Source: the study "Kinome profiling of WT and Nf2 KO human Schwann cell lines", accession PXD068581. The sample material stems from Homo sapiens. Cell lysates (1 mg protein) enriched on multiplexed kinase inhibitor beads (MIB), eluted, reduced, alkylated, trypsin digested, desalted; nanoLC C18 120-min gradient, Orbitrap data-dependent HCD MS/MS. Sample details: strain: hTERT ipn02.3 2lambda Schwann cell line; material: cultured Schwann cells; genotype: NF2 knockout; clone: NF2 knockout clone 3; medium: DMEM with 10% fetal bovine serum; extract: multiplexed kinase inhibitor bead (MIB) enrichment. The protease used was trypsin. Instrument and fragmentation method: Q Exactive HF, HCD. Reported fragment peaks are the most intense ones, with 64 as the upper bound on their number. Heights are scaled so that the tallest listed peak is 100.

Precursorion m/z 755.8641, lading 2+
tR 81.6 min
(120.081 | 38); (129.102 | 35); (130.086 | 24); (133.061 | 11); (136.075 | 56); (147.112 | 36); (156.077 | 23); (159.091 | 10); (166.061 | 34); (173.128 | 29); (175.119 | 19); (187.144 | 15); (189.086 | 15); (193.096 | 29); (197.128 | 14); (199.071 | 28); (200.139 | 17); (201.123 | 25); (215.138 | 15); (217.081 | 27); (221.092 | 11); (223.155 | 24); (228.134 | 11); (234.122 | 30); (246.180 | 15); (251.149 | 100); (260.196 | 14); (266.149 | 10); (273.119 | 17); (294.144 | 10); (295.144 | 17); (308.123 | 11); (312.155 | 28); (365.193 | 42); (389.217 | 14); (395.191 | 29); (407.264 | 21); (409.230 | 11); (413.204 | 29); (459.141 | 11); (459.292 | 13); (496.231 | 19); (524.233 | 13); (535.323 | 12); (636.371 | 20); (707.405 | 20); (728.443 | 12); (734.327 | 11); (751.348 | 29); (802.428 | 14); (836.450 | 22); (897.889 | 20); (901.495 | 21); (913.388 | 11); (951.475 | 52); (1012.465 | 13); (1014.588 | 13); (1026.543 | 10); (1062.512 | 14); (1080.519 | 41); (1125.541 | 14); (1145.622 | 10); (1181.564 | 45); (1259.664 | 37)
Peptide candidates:
1. ESLTEDEATQFLK | secure
Mods: none | Calculated monoisotopic mass: 1509.7199 Da | Mass error: -4.1 ppm | Backbone bonds with an ion: 11 of 12 | Protein: Death-associated protein kinase 3 (DAPK3, O43293) | Protein positions: 109-121 | Taxon: Homo sapiens | Observed mass: 1509.714 Da | Residues the ladder does not order: E1-S2
Matched peaks: immonium F = 120.081, y(1)-H2O = 129.102, y(1)-NH3 = 130.086, y(1) = 147.112, a(2) = 189.086, b(2)-H2O = 199.071, b(2) = 217.081, y(2) = 260.196, b(3)-H2O = 312.155, internal QFL = 389.217, y(3) = 407.264, b(4)-H2O = 413.204, y(4) = 535.323, y(5) = 636.371, y(6) = 707.405, y(7) = 836.450, y(8) = 951.475, y(9)-H2O = 1062.512, y(9) = 1080.519, y(10) = 1181.564
Probably co-isolated: LHNMIVDLDNVVK, 2+, precursor 755.41. Ions: y(2) = 246.180, b(2) = 251.149, b(3) = 365.193, y(4) = 459.292, b(4) = 496.231, y(7) = 802.428, y(8) = 901.495, y(10) = 1145.622, y(11) = 1259.664